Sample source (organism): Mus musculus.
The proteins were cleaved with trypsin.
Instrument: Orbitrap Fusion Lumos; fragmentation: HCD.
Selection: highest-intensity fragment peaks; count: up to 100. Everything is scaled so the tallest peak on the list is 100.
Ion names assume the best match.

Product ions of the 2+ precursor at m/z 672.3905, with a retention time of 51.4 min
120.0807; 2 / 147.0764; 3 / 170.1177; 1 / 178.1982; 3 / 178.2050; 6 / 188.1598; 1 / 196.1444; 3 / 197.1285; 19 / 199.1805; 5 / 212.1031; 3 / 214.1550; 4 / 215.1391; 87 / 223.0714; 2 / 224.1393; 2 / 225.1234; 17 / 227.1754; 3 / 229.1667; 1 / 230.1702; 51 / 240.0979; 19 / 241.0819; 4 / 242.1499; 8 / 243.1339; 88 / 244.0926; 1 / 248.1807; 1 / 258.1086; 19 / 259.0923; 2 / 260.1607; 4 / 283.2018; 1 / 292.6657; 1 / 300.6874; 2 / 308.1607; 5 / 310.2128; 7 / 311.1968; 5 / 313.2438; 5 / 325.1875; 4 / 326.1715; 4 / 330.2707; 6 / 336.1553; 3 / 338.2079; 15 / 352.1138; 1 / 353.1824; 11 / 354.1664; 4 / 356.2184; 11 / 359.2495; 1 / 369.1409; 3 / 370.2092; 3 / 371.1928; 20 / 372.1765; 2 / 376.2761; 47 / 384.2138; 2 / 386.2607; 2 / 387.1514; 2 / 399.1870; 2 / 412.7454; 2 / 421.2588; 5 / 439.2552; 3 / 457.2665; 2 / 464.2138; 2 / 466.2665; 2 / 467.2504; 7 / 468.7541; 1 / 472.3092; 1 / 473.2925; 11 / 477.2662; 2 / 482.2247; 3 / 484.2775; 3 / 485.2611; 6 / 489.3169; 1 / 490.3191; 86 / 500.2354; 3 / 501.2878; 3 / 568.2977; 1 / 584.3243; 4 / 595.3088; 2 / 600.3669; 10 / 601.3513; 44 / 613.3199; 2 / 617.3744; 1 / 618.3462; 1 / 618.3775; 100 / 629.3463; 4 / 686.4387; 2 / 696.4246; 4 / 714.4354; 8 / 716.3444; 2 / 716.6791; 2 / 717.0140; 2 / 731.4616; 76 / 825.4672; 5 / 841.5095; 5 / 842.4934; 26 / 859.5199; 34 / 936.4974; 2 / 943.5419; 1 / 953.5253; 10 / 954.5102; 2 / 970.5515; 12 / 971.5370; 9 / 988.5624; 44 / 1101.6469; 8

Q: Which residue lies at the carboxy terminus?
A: K, lysine.

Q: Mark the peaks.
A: 376.2761: y1 +K[TMT6plex], 490.3191: y2 +N, 618.3775: y3 +Q, 731.4616: y4 +L, 859.5199: y5 +Q, 988.5624: y6 +E, 1101.6469: y7 +I, 243.1339: b2 +EL, 356.2184: b3 +I, 485.2611: b4 +E, 613.3199: b5 +Q, 359.2495: y1-NH3, 472.3092: y2-H2O, 473.2925: y2-NH3, 600.3669: y3-H2O, 601.3513: y3-NH3, 714.4354: y4-NH3, 842.4934: y5-NH3, 970.5515: y6-H2O, 971.5370: y6-NH3, 225.1234: b2-H2O, 338.2079: b3-H2O, 467.2504: b4-H2O, 595.3088: b5-H2O, 215.1391: a2, 457.2665: a4, 199.1805: internal LI-CO, 214.1550: internal QL-CO, 227.1754: internal LI, 240.0979: internal EQ-H2O, 242.1499: internal QL, 258.1086: internal EQ, 353.1824: internal IEQ-H2O, 370.2092: internal QLQ, 371.1928: internal IEQ, 484.2775: internal LIEQ, 230.1702: tag ion

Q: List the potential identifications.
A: ELIEQLQNK[TMT6plex] [0.98]